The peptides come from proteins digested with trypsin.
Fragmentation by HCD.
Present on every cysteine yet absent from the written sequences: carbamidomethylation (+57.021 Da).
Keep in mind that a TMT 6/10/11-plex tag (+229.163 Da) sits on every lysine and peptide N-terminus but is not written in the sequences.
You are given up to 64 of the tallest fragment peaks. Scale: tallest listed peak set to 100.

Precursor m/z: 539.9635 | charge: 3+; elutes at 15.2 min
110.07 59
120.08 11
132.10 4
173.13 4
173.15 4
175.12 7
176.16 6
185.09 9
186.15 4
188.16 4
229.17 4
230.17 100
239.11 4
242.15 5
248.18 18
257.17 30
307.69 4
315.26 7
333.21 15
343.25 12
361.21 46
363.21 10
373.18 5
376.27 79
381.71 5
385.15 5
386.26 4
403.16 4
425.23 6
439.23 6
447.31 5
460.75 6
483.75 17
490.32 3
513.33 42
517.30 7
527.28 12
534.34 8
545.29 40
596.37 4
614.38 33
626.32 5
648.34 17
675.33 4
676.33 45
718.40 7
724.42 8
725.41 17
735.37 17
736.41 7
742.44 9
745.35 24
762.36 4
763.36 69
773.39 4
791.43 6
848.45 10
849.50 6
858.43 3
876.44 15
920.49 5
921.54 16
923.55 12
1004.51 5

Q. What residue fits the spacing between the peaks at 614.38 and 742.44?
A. The gap is 128.06, which matches glutamine (Q), residue mass 128.06.

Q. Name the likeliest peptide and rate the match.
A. MPSMSIQTHK
Confidence: very high

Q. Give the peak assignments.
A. 110.07 -> immonium H | 185.09 -> internal PS | 230.17 -> cleaved tag | 239.11 -> internal TH | 242.15 -> internal IQ | 257.17 -> y(2)^2 | 307.69 -> y(3)^2 | 333.21 -> a(1) | 361.21 -> b(1) | 363.21 -> y(4)-17^2 | 376.27 -> y(1) | 403.16 -> internal PSMS | 513.33 -> y(2) | 517.30 -> a(3) | 527.28 -> b(3)-18 | 545.29 -> b(3) | 596.37 -> y(3)-18 | 614.38 -> y(3) | 648.34 -> a(4) | 676.33 -> b(4) | 724.42 -> y(4)-18 | 725.41 -> y(4)-17 | 735.37 -> a(5) | 742.44 -> y(4) | 745.35 -> b(5)-18 | 763.36 -> b(5) | 848.45 -> a(6) | 858.43 -> b(6)-18 | 876.44 -> b(6) | 1004.51 -> b(7)

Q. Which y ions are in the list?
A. y1, y2, y3 and y4.

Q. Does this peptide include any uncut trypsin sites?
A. Zero.

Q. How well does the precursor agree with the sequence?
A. The expected m/z is 539.9667, making the error -6.0 ppm.

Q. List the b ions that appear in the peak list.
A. b1, b3, b4, b5, b6 and b7.